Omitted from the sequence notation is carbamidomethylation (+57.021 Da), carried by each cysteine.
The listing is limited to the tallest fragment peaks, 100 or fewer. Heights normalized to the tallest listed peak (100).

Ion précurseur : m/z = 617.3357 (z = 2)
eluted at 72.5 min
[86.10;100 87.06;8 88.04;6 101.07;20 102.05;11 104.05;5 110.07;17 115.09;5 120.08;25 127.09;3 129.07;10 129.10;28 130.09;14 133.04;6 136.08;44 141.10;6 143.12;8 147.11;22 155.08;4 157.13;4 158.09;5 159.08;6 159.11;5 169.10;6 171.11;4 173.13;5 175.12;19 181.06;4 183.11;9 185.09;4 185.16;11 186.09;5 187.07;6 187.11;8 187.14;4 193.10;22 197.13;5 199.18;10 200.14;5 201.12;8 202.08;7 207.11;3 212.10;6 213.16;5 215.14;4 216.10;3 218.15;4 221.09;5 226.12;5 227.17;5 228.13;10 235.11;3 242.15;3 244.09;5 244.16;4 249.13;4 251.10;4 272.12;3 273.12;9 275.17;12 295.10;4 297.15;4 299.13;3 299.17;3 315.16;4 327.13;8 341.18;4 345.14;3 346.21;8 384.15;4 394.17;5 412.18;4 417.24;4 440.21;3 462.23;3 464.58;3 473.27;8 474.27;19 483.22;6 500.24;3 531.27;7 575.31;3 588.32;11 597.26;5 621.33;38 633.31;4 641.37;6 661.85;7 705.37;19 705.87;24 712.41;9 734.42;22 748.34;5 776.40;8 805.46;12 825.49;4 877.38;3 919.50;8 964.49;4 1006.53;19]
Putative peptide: GAVSNAIFGAAGAK
Est. probability: 99%
Alternatives: none
Molecular formula: C54H88N16O17 | Calculated mass: 1232.6513 Da | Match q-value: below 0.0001 | Source protein: Poly [ADP-ribose] polymerase (parp14rs1, A0A671VZ19) | Residues: 1024-1037 | Taxon: Sparus aurata | Neutral mass: 1232.657 Da
Labelled peaks: 86.10 imm(L/I); 621.33 y7; 129.10 y1-18; 120.08 imm(F); 147.11 y1; 734.42 y8; 101.07 a2; 1006.53 y11; 474.27 y6; 130.09 y1-17; 805.46 y9; 275.17 y3; 228.13 b3; 129.07 b2; 273.12 SNA internal; 346.21 y4; 143.12 AV-28 internal; 187.11 VS internal; 87.06 imm(N); 201.12 y2-17; 919.50 y10; 202.08 SN internal; 169.10 VS-18 internal; 483.22 b6-17; 159.11 VS-28 internal; 158.09 NA-28 internal; 186.09 NA internal; 200.14 a3; 297.15 b4-18; 218.15 y2; 171.11 AV internal; 315.16 b4; 417.24 y5; 412.18 b5-17; 299.17 NAI internal; 500.24 b6

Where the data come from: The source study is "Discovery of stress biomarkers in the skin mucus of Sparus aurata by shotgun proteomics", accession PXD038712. The material is from Sparus aurata. Recorded for this sample: material: skin mucus; treatment: hypoxia. Protein digestion was performed with trypsin. Source instrument: Q Exactive.